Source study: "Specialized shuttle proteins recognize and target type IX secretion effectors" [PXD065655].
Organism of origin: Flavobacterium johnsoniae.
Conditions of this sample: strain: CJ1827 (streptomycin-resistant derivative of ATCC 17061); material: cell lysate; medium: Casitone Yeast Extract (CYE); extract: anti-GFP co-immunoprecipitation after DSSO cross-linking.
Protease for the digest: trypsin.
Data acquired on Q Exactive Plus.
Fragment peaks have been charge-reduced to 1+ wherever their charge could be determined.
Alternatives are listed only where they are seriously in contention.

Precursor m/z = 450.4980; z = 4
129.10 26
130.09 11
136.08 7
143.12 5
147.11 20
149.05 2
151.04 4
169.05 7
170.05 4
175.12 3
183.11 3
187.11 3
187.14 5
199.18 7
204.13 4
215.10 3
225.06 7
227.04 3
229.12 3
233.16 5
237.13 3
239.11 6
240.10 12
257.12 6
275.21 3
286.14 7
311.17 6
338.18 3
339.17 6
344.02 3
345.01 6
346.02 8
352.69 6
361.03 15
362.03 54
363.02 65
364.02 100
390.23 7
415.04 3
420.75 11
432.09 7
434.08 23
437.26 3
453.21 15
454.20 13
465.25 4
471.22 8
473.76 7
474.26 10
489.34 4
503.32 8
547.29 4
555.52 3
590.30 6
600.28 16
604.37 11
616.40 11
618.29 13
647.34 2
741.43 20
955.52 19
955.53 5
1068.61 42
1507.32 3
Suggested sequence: QQVDFLLDVHN(deam)TIKK [99%]
Modifications: deamidation on N11; Elemental formula: C81H131N21O25; Calculated mass: 1797.9625 Da; Intensity explained: 37%; Source protein: Subtilase family protein (SAMN05444388_101751, A0A1M5H8U8); Species: Flavobacterium johnsoniae
Fragment ions: 1068.61 -> y9, 129.10 -> y1-H2O, 741.43 -> y6, 147.11 -> y1, 955.52 -> y8, 600.28 -> b5-H2O, 453.21 -> b4-H2O, 618.29 -> b5, 454.20 -> b4-NH3, 240.10 -> b2-NH3, 604.37 -> y5, 420.75 -> y7++, 130.09 -> y1-NH3, 471.22 -> b4, 257.12 -> b2, 339.17 -> b3-NH3, 239.11 -> b2-H2O, 465.25 -> internal LDVH, 489.34 -> y4, 275.21 -> y2, 338.18 -> b3-H2O